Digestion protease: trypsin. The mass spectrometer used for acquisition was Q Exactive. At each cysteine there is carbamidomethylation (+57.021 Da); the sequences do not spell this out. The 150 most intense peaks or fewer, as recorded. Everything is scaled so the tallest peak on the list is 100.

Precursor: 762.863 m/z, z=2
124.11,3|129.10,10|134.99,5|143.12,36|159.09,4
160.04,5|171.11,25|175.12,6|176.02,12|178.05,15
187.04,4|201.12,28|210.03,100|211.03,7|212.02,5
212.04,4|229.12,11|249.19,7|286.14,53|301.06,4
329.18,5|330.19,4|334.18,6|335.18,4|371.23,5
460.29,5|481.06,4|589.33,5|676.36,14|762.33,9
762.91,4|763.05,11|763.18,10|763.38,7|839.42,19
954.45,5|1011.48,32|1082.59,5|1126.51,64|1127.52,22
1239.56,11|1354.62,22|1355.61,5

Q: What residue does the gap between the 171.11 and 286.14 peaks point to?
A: Subtraction gives 115.03, which matches the residue mass of aspartate (D) (115.03).

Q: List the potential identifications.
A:
1) AVDIDGDYSETLAR (confidence 99%)

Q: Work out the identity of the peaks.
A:
| m/z | ion |
|---|---|
| 143.12 | a2 |
| 171.11 | b2 |
| 175.12 | y1 |
| 201.12 | int DI-CO |
| 229.12 | int DI |
| 286.14 | b3 |
| 460.29 | y4 |
| 589.33 | y5 |
| 676.36 | y6 |
| 839.42 | y7 |
| 954.45 | y8 |
| 1011.48 | y9 |
| 1126.51 | y10 |
| 1127.52 | y10 13C |
| 1354.62 | y12 |

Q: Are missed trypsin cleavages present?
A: Zero missed sites.

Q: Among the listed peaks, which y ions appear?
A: y1, y4, y5, y6, y7, y8, y9, y10 and y12.

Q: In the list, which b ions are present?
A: b2 and b3.